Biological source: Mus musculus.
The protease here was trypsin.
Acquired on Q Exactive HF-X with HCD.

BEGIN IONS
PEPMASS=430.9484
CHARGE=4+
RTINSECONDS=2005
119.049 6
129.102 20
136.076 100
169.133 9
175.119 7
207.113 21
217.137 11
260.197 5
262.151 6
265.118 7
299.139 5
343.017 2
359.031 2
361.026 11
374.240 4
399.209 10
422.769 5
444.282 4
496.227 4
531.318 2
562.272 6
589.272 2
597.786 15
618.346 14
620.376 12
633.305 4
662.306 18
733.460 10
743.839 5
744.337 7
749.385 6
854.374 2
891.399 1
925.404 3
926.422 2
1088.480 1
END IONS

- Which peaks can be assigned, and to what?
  [(175.119, "y1 +R"), (262.151, "y2 +S"), (399.209, "y3 +H"), (562.272, "y4 +Y"), (633.305, "y5 +A"), (891.399, "y7 +EE"), (597.786, "y9²⁺ +FR"), (662.306, "y10²⁺ +E"), (743.839, "y11²⁺ +Y"), (496.227, "y11³⁺"), (744.337, "y6-H2O"), (589.272, "y9-NH3²⁺"), (207.113, "a2"), (136.076, "immonium Y")]

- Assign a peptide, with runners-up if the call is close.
  #1 AYYEFREEAYHSR: 0.99

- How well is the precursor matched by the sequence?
  Error in ppm: +0.2 (calculated m/z 430.9483).

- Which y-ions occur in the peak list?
  y1, y2, y3, y4, y5, y7, y9, y10 and y11.

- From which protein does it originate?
  Heterogeneous nuclear ribonucleoprotein U-like protein 2 (Hnrnpul2, Q00PI9), residues 211 to 223.